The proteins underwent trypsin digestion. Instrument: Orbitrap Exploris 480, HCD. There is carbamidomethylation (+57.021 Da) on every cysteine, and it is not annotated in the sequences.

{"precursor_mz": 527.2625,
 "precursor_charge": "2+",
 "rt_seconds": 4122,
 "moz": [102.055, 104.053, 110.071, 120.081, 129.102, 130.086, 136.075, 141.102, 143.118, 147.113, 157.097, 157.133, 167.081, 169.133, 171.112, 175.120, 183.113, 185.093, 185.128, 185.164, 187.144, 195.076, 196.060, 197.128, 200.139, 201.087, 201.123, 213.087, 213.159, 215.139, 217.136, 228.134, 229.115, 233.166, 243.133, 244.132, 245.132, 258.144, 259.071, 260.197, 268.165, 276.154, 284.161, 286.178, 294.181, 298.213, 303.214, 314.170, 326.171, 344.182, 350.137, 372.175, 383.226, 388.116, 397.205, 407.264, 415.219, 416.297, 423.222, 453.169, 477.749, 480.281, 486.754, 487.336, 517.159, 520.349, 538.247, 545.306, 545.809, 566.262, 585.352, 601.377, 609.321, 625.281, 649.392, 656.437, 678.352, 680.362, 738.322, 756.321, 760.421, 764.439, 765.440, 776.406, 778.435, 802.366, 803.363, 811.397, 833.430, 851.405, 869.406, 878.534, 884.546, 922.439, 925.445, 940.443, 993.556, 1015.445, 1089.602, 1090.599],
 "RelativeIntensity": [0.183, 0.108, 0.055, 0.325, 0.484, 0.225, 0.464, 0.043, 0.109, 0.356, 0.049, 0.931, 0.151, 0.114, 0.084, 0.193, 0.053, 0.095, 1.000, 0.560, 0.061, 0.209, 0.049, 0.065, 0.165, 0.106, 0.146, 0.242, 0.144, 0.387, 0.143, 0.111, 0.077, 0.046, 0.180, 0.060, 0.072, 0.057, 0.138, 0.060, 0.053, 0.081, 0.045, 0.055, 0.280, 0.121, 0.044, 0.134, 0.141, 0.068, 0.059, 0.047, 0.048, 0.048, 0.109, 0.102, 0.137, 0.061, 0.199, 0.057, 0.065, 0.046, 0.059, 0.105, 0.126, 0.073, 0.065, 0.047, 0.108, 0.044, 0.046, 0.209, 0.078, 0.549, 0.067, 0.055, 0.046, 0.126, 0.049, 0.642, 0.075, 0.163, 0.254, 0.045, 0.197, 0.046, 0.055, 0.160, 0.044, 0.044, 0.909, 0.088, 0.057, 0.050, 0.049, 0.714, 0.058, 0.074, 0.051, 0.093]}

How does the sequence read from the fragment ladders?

The neutral mass of the precursor (m/z 527.2625, 2+) is 1052.510 Da.

The y ladder begins at 19.018 (water plus a proton) and is read from the C-terminus:
y1 147.113: +128.095 = K
y2 276.154: +129.041 = E
y3 423.222: +147.068 = F
y4 538.247: +115.025 = D
y5 625.281: +87.034 = S
y6 756.321: +131.040 = M
y7 869.406: +113.085 = L/I
y8 940.443: +71.037 = A
Last y -> MH+ (whole peptide): 113.07 = L/I

b series read N-terminus first; origin at a proton (1.007):
b2 185.128: +184.121 = perhaps A + L/I (order unknown)
b3 298.213: +113.085 = L/I

The matched sequence, IALMSDFEK, has a theoretical mass of 1052.521 Da. Note that the steps do not separate L from I.

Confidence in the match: 90%
Peak identities:
| m/z | ion |
|---|---|
| 185.128 | b2 |
| 157.133 | a2 |
| 869.406 | y7 |
| 940.443 | y8 |
| 756.321 | y6 |
| 625.281 | y5 |
| 129.102 | y1-H2O |
| 147.113 | y1 |
| 120.081 | Imm-F |
| 130.086 | y1-NH3 |
| 423.222 | y3 |
| 102.055 | Imm-E |
| 217.136 | LM-CO internal |
| 298.213 | b3 |
| 104.053 | Imm-M |
| 276.154 | y2 |
| 245.132 | LM internal |
| 538.247 | y4 |
| 350.137 | SDF internal |
| 258.144 | y2-H2O |
| 922.439 | y8-H2O |
Likely also present: VINLDKDSEPDIYNAIKR, 4+, precursor 526.53. Ions: y1 175.120, b2 213.159, y2 303.214, y3 416.297, y4 487.336, y5 601.377, y6 764.439, y9 1089.602